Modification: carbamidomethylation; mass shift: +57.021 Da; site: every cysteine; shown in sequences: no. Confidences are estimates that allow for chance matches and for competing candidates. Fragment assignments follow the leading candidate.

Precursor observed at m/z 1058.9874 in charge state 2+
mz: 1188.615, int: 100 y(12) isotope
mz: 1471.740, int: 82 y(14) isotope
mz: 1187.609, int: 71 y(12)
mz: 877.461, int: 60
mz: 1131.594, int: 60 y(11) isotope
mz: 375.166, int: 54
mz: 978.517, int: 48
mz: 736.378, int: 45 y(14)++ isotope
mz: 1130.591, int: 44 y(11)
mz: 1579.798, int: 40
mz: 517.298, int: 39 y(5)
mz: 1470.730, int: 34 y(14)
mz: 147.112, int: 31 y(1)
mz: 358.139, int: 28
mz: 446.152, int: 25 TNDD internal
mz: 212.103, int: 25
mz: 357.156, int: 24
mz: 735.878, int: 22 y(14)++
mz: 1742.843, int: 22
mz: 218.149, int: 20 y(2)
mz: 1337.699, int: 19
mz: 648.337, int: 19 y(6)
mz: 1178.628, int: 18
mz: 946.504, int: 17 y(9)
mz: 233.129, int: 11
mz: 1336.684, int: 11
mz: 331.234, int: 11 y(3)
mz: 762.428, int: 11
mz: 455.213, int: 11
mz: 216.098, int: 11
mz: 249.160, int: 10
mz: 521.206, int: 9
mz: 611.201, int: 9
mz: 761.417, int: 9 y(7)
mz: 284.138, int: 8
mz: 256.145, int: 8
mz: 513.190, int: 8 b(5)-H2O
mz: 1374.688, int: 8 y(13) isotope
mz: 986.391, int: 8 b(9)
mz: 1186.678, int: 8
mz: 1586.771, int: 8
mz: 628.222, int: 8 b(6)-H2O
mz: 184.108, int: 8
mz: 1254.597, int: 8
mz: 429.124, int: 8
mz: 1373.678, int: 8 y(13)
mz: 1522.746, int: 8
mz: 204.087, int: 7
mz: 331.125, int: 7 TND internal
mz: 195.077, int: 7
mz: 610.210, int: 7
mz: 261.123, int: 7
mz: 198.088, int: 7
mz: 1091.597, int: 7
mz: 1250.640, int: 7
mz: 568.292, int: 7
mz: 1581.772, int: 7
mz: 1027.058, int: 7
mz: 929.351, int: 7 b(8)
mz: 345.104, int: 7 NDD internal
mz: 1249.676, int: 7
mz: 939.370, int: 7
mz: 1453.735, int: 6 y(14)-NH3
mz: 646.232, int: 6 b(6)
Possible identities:
1. EATNDDPWGPSGQLMGEIAK at M+1 (very likely, 90%)
Chemical formula: C90H138N24O33S; Calculated monoisotopic mass: 2114.9579 Da; Explained intensity: 55%; Bonds covered: 11 of 19; From protein: Clathrin interactor 1 (CLINT1, Q14677); Taxon: Homo sapiens

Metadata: The sample derives from Homo sapiens. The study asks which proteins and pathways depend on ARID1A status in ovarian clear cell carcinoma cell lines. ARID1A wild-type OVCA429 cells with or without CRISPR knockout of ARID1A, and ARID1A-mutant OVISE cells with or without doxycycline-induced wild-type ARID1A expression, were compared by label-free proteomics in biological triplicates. Recorded for this sample: material: cultured cells; medium: RPMI 1640 with 10% fetal calf serum. Enzyme: trypsin. The experiment used HCD for fragmentation.